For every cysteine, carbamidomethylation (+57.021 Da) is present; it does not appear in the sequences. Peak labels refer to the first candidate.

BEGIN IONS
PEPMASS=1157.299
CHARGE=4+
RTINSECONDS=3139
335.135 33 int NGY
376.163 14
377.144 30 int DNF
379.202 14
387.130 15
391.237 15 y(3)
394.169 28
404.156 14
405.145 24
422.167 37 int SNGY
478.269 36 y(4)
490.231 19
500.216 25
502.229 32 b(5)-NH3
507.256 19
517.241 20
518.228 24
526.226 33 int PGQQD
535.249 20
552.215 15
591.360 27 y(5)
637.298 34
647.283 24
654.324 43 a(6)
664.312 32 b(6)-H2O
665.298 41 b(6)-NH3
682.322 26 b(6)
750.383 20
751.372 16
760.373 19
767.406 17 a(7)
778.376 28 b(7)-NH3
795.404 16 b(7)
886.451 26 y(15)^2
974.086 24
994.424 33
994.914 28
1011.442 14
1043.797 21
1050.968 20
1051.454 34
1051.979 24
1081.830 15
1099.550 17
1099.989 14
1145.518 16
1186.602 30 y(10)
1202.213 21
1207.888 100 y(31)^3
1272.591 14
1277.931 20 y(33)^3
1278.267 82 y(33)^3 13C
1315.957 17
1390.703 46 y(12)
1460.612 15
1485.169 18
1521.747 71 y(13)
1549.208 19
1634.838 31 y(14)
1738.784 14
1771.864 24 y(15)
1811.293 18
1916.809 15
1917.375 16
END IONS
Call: FLSNGYIPIPGQQDKDNFQETMEAMHIMGFSHEEILSMLK
Est. probability: 90%
Monoisotopic mass: 4625.1739 Da
Bonds covered: 11 of 39
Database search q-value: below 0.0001
Protein: Myosin-10 (MYH10, P35580)
Protein positions: 309-348
Neutral mass: 4625.167 Da
Order not shown by the fragments: F1-Y6, P8-I9, P10-M25, G29-F30, S31-I35, M38-K40

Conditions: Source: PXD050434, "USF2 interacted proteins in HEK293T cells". Derived from Homo sapiens. The sample: strain: HEK293T; material: cells; genotype: overexpression of GFP-USF2; treatment: GFP-Trap pull-down (bait GFP-USF2); extract: GFP-Trap eluate. The peptides result from digestion with trypsin. Setup: Orbitrap Exploris 240, HCD.